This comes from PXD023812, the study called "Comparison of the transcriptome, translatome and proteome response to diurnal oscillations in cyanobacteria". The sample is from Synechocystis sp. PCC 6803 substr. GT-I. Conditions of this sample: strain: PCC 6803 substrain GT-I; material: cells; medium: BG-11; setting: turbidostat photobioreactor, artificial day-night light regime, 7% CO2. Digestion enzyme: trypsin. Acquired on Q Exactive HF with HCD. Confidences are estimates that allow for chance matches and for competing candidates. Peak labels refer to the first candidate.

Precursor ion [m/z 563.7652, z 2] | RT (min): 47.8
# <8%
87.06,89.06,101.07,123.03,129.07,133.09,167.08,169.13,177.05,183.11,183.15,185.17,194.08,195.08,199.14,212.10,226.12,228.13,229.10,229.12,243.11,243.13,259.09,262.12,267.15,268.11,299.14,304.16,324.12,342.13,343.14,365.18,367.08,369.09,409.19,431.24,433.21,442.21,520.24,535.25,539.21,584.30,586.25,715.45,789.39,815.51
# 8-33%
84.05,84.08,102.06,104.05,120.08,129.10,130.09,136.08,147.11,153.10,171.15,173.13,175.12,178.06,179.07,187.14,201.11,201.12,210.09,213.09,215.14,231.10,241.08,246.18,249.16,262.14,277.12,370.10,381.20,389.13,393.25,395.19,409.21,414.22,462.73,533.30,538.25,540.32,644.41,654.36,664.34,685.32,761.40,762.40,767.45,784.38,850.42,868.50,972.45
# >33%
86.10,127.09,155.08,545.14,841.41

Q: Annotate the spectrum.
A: {"147.11": "y1", "262.14": "y2", "409.21": "y3", "538.25": "y4", "685.32": "y5", "784.38": "y6", "841.41": "y7", "972.45": "y8", "535.25": "y9++", "155.08": "b2", "343.14": "b4", "442.21": "b5", "129.10": "y1-H2O", "130.09": "y1-NH3", "520.24": "y4-H2O", "268.11": "b3-H2O", "127.09": "a2", "414.22": "a5", "304.16": "int GVF", "433.21": "int GVFE", "539.21": "int FEFD", "84.05": "Imm-E-H2O", "84.08": "Imm-K-NH3", "102.06": "Imm-E", "104.05": "Imm-M", "120.08": "Imm-F"}

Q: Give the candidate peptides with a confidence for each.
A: GPMGVFEFDK (0.99)

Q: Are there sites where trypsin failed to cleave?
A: The peptide contains none.

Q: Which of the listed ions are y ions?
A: y1, y2, y3, y4, y5, y6, y7, y8 and y9.

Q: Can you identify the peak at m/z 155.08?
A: Identity of m/z 155.08: b2 - the first 2 residues (GP), charge 1+.

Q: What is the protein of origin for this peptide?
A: Phosphoglycerate kinase (pgk, P74421), residues 322 to 331.